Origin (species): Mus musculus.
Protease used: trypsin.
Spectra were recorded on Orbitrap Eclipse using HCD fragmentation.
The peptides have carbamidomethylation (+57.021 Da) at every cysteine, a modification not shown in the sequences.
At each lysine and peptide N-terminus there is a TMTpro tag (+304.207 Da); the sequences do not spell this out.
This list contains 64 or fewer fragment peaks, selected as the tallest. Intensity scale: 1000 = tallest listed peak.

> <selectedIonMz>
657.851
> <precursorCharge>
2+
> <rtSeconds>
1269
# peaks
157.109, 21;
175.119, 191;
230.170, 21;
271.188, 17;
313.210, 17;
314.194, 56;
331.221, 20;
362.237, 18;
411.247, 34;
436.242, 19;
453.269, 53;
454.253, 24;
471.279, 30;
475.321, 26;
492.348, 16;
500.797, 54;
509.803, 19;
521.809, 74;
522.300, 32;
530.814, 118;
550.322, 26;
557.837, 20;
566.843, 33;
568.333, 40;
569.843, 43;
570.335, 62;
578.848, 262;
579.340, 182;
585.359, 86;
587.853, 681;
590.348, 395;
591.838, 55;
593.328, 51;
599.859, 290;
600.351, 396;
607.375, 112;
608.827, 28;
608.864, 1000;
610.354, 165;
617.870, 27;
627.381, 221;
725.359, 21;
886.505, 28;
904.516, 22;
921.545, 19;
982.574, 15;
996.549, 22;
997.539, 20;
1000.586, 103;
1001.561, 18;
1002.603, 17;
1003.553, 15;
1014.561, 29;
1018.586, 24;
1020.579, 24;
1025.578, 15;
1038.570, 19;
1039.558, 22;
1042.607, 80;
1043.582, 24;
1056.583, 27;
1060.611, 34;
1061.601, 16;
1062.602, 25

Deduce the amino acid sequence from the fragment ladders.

Taking the precursor at m/z 657.851 with its charge of 2+, we get a neutral mass of 1313.687 Da.

y ladder from the C-terminus, baseline water + proton = 19.018:
y1 175.119: +156.101 = R
y2 331.221: +156.102 = R
y? 725.359: +394.138 = a gap, not read here
Remainder from the last y ion to MH+: 589.34 = a gap that could be E + R, or V + W, after taking off the terminal +304.21

Here is the b series, read from the N-terminus and starting from a proton (1.007):
b1 362.237: +361.230 = G with the terminal +304.21
b2 475.321: +113.084 = L/I
b3 590.348: +115.027 = D

Reading, N- to C-terminus: GLD[gap 394.138]RR (unresolved stretches are given as masses). Read L as L or I.

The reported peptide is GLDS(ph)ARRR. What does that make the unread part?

394.138 = S(ph)AR (calculated 394.137)
Total: 1313.689 Da calculated, 1313.687 Da from the precursor.

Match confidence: 0.99
Fragment matches: 157.109 [y1-H2O] | 175.119 [y1] | 313.210 [y2-H2O] | 314.194 [y2-NH3] | 331.221 [y2] | 362.237 [b1] | 475.321 [b2] | 521.809 [b7-H3PO4²⁺] | 590.348 [b3] | 608.864 [parent-H3PO4²⁺] | 627.381 [y5-H3PO4] | 725.359 [y5] | 886.505 [b6-H3PO4] | 1042.607 [b7-H3PO4]